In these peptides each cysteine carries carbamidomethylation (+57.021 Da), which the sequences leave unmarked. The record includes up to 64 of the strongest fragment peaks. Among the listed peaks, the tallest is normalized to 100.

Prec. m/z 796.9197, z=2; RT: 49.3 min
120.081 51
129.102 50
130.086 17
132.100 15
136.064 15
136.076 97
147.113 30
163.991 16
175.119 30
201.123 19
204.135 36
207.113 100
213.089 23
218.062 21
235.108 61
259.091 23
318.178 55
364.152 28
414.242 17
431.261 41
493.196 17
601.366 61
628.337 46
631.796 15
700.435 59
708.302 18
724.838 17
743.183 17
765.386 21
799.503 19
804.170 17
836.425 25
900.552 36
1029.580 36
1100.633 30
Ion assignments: y1-H2O at 129.102; y1-NH3 at 130.086; Y immonium at 136.076; y1 at 147.113; internal TV at 201.123; y2 at 204.135; a2 at 207.113; b2 at 235.108; internal EE at 259.091; y3 at 318.178; b3 at 364.152; y4 at 431.261; b4 at 493.196; y6 at 601.366; y7 at 700.435; y8 at 799.503; y9 at 900.552; y11 at 1100.633
Sequences that fit:
#1 AYEEAETVVGIINGK: secure, 99%
Chemical formula: C70H113N17O25
Cleavages seen: 11 of 14
Measured neutral mass: 1591.825 Da
Order not shown by the fragments: A1-Y2, A5-E6, G10-I11

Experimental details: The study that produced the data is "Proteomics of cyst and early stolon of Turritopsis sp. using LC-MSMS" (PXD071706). Cysts and early stolons lysed, reduced/alkylated, proteolytically digested and cleaned up; label-free LC-MS/MS on an Orbitrap instrument; data processed in Proteome Discoverer. Sample conditions: organism: Turritopsis sp; material: cyst; treatment: mechanical injury. Peptides were generated by digestion with trypsin. Spectra were recorded on LTQ Orbitrap using HCD fragmentation.